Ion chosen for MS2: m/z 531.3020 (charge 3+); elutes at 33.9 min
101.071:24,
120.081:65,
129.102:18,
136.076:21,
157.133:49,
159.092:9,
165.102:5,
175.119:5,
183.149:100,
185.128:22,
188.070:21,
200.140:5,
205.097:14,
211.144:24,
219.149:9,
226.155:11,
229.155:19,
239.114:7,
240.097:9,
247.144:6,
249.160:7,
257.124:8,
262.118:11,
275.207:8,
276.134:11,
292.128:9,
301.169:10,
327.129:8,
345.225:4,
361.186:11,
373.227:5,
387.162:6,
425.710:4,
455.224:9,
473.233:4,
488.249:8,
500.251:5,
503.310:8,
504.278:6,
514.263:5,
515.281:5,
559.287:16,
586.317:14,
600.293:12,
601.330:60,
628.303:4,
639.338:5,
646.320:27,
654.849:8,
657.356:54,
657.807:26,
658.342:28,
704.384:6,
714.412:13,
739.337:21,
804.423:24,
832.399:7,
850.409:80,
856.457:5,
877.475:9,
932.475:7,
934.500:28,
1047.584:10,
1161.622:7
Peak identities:
- 120.081: Imm-F
- 601.330: y6
- 157.133: a2
- 934.500: y9
- 185.128: b2
- 136.076: Imm-Y
- 129.102: y1-18
- 714.412: y7
- 361.186: VFN internal
- 301.169: y6(2+)
- 1047.584: y10
- 455.224: PGGDK internal
- 877.475: y8
- 654.849: y12(2+)
- 327.129: PGGD internal
- 275.207: y2
- 1161.622: y11
- 704.384: y13(2+)
- 504.278: y5
Rank 1: AIVFNLGYLPGGDKK
Estimated probability: 99%
Lower-ranked matches: -
Mods: none; Chemical formula: C75H118N18O20; Monoisotopic mass: 1590.8770 Da; Explained intensity: 35%; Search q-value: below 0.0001; Taxon: Akkermansia muciniphila; Order taken from the database: A1-I2, G11-D13

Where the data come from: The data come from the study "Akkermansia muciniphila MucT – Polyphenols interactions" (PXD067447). The biological material was derived from Akkermansia muciniphila ATCC BAA-835. The sample: strain: MucT (ATCC BAA-835); material: cells; medium: basal medium; treatment: vehicle control; time: 21 h. The protease used was trypsin. Instrument used: Orbitrap Exploris 480. Fragmentation used: HCD.